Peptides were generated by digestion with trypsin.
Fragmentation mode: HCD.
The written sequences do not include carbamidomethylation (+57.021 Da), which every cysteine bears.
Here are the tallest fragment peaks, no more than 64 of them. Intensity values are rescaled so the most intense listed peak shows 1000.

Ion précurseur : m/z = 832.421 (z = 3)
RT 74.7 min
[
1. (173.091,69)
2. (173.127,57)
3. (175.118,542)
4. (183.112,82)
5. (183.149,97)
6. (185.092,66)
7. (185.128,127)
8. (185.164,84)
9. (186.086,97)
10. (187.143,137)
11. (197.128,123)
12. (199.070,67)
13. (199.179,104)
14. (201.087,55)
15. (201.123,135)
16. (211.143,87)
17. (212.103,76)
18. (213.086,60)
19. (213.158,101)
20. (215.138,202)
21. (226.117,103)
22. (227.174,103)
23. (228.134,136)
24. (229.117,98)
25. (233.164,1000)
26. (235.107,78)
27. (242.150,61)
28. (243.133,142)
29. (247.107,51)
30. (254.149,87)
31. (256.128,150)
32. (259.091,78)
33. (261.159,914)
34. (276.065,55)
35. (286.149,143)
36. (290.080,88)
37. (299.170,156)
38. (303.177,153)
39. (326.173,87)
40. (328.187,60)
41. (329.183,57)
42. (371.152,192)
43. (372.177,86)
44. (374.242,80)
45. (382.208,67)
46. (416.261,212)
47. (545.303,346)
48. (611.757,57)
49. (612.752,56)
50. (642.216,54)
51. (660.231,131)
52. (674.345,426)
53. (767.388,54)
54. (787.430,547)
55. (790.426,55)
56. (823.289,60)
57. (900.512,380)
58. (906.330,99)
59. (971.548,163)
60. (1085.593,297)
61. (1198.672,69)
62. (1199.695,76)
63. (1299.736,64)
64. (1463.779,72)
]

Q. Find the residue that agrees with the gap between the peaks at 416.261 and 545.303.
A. The two peaks differ by 129.042; this matches glutamate (E), residue mass 129.043.

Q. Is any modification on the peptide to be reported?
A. No, there is none to report.

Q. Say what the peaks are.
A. [(175.118, "y1 +R"), (303.177, "y2 +Q"), (416.261, "y3 +L"), (545.303, "y4 +E"), (674.345, "y5 +E"), (787.430, "y6 +L"), (900.512, "y7 +L"), (971.548, "y8 +A"), (1085.593, "y9 +N"), (1198.672, "y10 +L"), (261.159, "b2 +FL"), (374.242, "b3 +L"), (286.149, "y2-NH3"), (233.164, "a2"), (183.149, "internal LP-CO"), (185.128, "internal AL"), (186.086, "internal NA"), (187.143, "internal TL-CO"), (197.128, "internal TL-H2O"), (199.179, "internal LL-CO"), (211.143, "internal LP"), (215.138, "internal TL"), (227.174, "internal LL"), (228.134, "internal LN"), (242.150, "internal LQ"), (243.133, "internal LE"), (256.128, "internal PAS"), (259.091, "internal EE"), (276.065, "internal DC"), (290.080, "internal CE"), (299.170, "internal LNA"), (329.183, "internal TLN"), (371.152, "internal PASD"), (372.177, "internal LEE"), (660.231, "internal PASDCE")]

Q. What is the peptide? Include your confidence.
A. FLLPASDCEYTLNALLEELQR
Probability correct: 99%

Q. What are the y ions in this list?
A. y1, y2, y3, y4, y5, y6, y7, y8, y9 and y10.

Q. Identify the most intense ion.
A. Peak at m/z 233.164, assigned a2: the first 2 residues (FL), charge 1+, minus CO.

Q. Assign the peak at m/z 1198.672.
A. m/z 1198.672, ion y10, the last 10 residues (LNALLEELQR), charge 1+.

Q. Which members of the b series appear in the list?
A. b2 and b3.